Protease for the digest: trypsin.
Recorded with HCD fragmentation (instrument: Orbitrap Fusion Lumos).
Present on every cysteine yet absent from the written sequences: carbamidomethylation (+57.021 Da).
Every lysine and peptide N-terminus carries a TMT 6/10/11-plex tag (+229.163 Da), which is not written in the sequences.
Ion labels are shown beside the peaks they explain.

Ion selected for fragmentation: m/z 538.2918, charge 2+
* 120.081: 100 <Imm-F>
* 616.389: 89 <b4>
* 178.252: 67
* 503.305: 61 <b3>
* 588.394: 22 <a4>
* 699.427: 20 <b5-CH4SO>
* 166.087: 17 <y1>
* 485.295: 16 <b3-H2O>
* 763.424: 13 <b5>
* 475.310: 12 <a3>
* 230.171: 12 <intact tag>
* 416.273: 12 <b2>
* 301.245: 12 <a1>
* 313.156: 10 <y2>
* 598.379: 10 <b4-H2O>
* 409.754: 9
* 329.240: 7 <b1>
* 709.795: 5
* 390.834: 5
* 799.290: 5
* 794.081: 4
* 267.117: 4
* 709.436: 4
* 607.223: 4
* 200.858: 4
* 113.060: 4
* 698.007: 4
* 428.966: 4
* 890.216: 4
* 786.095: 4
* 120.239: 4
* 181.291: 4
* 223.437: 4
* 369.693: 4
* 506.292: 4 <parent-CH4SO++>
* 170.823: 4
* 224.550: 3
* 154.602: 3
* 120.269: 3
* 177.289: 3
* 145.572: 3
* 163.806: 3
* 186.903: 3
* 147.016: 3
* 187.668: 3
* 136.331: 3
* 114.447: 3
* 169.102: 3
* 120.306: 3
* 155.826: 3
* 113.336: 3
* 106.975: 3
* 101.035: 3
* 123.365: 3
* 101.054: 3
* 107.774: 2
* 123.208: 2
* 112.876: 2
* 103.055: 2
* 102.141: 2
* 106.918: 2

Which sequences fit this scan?
VSSLM(+15.99)FF 99%

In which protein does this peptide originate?
Radical SAM domain protein (Dhaf_2925, B8FYM5), residues 341 to 347.

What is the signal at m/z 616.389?
The ion at m/z 616.389 is b4, corresponding to the first 4 residues (VSSL), charge 1+.

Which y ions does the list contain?
y1 and y2.